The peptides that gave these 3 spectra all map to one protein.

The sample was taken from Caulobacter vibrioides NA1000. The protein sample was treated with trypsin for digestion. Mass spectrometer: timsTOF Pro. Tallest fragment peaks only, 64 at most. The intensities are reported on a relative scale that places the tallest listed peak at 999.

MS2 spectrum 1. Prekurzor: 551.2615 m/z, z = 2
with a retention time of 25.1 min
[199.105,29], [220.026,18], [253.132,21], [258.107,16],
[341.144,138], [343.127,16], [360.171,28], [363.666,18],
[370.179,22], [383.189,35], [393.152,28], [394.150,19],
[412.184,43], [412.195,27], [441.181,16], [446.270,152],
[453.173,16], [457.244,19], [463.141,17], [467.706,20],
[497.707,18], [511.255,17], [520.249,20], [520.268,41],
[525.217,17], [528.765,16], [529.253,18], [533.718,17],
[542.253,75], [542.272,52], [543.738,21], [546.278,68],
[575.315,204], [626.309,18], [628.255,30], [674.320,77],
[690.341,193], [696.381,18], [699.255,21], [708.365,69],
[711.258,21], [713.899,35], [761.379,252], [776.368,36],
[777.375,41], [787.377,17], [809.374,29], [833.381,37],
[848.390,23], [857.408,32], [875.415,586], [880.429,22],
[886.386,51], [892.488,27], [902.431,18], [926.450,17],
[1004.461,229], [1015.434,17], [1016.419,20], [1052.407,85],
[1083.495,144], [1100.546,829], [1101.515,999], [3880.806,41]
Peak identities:
a2+	199.105
b3+	341.144
b4+	412.184
y4+	446.270
p-H2O++	542.253
y5+	575.315
y6+	690.341
y7+	761.379
y8-H2O+	857.408
y8+	875.415
y9+	1004.461
p+	1101.515
Potential peptides:
1. PENADEGTIR: 99%

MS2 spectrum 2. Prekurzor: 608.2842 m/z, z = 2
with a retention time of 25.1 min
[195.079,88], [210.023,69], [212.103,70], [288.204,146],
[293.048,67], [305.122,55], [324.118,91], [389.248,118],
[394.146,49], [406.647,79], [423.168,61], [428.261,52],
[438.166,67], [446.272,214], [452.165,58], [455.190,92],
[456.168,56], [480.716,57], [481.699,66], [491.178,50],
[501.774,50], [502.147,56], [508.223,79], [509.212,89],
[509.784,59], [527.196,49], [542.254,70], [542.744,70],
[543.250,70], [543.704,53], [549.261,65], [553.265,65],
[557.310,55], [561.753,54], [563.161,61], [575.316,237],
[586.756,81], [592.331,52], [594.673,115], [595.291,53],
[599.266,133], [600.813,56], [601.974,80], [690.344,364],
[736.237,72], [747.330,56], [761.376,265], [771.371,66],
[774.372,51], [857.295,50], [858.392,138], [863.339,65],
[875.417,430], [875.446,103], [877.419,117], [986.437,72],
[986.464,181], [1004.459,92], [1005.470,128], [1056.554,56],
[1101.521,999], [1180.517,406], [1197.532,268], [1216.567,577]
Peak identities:
b2-NH3+	195.079
b2+	212.103
y2+	288.204
b3-NH3+	324.118
y3+	389.248
y4-H2O+	428.261
b4-NH3+	438.166
y4+	446.272
b4+	455.190
b5-H2O+	508.223
y10-H2O++	542.254
y10-NH3++	542.744
y10-NH3++ iso1	543.250
y5-H2O+	557.310
y5+	575.316
y6+	690.344
y7+	761.376
y8-NH3+	858.392
y8+	875.417
y9-H2O+	986.464
y9+	1004.459
y10+	1101.521
Potential peptides:
1. NPENADEGTIR: 99%

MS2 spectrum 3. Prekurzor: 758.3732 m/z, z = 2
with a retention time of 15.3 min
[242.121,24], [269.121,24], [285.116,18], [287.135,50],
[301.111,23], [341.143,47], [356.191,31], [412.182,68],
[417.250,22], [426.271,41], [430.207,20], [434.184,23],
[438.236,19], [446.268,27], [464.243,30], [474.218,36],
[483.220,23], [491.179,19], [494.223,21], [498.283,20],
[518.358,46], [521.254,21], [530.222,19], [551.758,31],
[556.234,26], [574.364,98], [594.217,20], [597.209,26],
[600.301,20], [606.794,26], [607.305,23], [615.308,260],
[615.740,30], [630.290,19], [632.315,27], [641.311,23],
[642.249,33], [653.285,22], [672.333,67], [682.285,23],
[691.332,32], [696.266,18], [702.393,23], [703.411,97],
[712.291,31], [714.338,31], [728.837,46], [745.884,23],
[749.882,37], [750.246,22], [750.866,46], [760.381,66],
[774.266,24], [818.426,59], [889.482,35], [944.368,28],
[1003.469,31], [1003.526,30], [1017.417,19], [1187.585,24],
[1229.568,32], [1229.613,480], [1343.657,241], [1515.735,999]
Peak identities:
b3-H2O+	269.121
b3+	287.135
NPE internal	341.143
PENA internal	412.182
y5+	574.364
y11-NH3++	606.794
y11++	615.308
y12++	672.333
y6+	703.411
y13-NH3++	714.338
y7+	818.426
y8+	889.482
y9+	1003.526
y11+	1229.613
y12+	1343.657
p+	1515.735
Potential peptides:
1. ATNPENADEGTIRK: 99%

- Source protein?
  Nucleoside diphosphate kinase (ndk, B8GW43).

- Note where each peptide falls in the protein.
  ATNPENADEGTIRK (91-104), NPENADEGTIR (93-103), PENADEGTIR (94-103).

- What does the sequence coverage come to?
  Covered residues: 14/139 (10%).